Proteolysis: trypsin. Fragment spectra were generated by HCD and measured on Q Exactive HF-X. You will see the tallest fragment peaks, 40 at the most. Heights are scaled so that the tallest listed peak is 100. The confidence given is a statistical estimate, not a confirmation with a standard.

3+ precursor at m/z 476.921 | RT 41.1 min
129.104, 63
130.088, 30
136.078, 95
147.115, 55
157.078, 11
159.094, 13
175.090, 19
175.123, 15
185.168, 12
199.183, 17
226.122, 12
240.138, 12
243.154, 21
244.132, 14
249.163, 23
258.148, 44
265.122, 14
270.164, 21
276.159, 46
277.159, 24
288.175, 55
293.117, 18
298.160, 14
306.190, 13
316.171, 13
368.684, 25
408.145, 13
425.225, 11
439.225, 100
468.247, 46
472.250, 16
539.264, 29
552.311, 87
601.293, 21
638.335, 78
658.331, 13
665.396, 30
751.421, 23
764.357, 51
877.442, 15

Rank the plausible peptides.
LDKDEYLIYEK - 0.99

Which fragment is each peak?
y1-H2O at 129.104, y1-NH3 at 130.088, imm(Y) at 136.078, y1 at 147.115, int(DK) at 244.132, int(YL-CO) at 249.163, y2-H2O at 258.148, int(EY-CO) at 265.122, y2 at 276.159, int(YL) at 277.159, int(EY) at 293.117, int(DEY) at 408.145, y3 at 439.225, b4 at 472.250, y4 at 552.311, b5 at 601.293, y10^2+ at 658.331, y5 at 665.396, b6 at 764.357, b7 at 877.442

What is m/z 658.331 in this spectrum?
The ion at m/z 658.331 is y10^2+, corresponding to the last 10 residues (DKDEYLIYEK), charge 2+.

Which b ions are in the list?
b4, b5, b6 and b7.

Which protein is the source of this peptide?
Manganese transport regulator (mntR, A0A1D2LA14, Brochothrix thermosphacta), residues 46 to 56.